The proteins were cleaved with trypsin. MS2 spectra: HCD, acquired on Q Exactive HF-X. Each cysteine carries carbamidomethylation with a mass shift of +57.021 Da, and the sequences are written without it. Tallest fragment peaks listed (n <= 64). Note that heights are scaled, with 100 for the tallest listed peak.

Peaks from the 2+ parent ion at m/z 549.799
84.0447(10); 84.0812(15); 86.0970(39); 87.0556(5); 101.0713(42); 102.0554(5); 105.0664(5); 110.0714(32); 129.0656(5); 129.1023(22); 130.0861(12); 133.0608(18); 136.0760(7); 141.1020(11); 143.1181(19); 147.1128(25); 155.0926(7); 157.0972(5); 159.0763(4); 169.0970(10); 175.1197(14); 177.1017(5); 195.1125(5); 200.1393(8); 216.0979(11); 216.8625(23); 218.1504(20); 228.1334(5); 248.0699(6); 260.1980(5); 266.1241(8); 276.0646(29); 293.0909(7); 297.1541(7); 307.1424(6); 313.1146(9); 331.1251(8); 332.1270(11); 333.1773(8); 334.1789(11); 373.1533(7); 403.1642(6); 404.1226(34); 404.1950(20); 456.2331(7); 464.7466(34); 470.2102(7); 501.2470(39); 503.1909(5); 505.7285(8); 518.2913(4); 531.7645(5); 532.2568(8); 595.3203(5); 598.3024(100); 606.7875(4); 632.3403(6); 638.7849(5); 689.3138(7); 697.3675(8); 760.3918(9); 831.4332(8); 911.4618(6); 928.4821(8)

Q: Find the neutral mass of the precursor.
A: It is 1097.583 Da, since (m/z − 1.00728) × 2 gives that value.

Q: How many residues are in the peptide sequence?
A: Length: 11 residues.

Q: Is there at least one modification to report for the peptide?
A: None.

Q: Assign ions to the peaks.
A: 147.1128 (y1), 518.2913 (y5), 632.3403 (y6), 760.3918 (y7), 831.4332 (y8), 928.4821 (y9), 464.7466 (y9²⁺), 129.1023 (y1-H2O), 130.0861 (y1-NH3), 911.4618 (y9-NH3), 456.2331 (y9-NH3²⁺), 143.1181 (a2), 297.1541 (int PAQ), 84.0447 (immonium Q-NH3), 84.0812 (immonium K-NH3), 86.0970 (immonium L/I), 87.0556 (immonium N), 101.0713 (immonium Q)

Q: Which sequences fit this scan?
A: GIPAQNGVQSK
Certainty: 0.99
Alternatives: none
Apparently also in the isolation window: NCEVPPPCK (2+, m/z 550.75): 307.1424 (y2), 404.1226 (b3), 404.1950 (y3), 501.2470 (y4), 503.1909 (b4), 598.3024 (y5), 697.3675 (y6)